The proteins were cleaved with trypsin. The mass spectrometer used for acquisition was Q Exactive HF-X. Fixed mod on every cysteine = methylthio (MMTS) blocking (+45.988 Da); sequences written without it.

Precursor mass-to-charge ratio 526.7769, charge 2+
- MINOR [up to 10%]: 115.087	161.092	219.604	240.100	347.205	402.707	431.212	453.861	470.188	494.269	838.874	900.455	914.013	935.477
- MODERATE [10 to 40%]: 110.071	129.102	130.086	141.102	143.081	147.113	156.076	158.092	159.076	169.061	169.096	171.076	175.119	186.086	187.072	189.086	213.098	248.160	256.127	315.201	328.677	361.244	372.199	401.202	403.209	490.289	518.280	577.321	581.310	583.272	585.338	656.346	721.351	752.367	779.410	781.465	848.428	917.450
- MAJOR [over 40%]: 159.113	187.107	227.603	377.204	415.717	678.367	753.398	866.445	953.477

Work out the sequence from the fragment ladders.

Precursor record: m/z 526.7769 | charge 2+ | neutral mass 1051.539 Da.

y series, C-terminal end first, starting from the mass of water plus a proton (19.018):
y1 147.113: +128.095 = K
y2 248.160: +101.047 = T
y3 361.244: +113.084 = L/I
y4 490.289: +129.045 = E
y5 577.321: +87.032 = S
y6 678.367: +101.046 = T
y7 779.410: +101.043 = T
y8 866.445: +87.035 = S
y9 953.477: +87.032 = S
Mass difference, last y ion to MH+: 99.07 = V

Match = VSSTTSELTK, mass (calc.) = 1051.540 Da. Caveat: nothing in these steps tells L from I.

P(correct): 99%
Explained peaks:
y1-H2O 129.10
y1-NH3 130.09
y1 147.11
a2 159.11
ST-CO internal 161.09
b2-H2O 169.10
ST-H2O internal 171.08
b2 187.11
ST internal 189.09
y2 248.16
b3-H2O 256.13
y3 361.24
TSEL internal 431.21
y4 490.29
y5 577.32
y6 678.37
y7 779.41
y8-H2O 848.43
y8 866.45
y9-H2O 935.48
y9 953.48